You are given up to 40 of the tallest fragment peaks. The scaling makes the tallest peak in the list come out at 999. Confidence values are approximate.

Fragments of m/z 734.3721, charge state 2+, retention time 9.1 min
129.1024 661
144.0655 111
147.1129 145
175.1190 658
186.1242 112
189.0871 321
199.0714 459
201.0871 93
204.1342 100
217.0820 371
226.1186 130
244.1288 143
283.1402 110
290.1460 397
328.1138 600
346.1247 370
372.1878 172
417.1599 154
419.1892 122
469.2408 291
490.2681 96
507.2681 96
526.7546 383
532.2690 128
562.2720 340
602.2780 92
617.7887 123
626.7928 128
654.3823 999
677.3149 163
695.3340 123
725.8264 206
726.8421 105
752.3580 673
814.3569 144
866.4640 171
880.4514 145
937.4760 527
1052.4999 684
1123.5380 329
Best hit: DKQETPDPPEALK
Reliability: 90%
PTMs: none | Formula: C63H102N16O24 | Monoisotopic mass: 1466.7253 Da | Precursor mass error: +3.0 ppm | Matched intensity: 24% | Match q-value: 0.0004 | From protein: Peptidase M16C associated domain-containing protein (LOC100836872, I1IEX5) | Protein positions: 611-623 | Protein's organism: Brachypodium distachyon
Annotated peaks: y1-H2O (129.1024) | y1 (147.1129) | b2-H2O (226.1186) | b2 (244.1288) | b3 (372.1878) | b5 (602.2780) | y6 (654.3823) | b7 (814.3569) | y8 (866.4640)

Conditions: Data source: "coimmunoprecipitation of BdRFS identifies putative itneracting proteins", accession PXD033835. The material is from Brachypodium distachyon. Recorded for this sample: material: leaf; health: healthy; extract: co-immunoprecipitation eluate, in-gel trypsin digest. Protein cleavage by trypsin. Mass spectrometer: Q Exactive HF. Fragmentation method: HCD.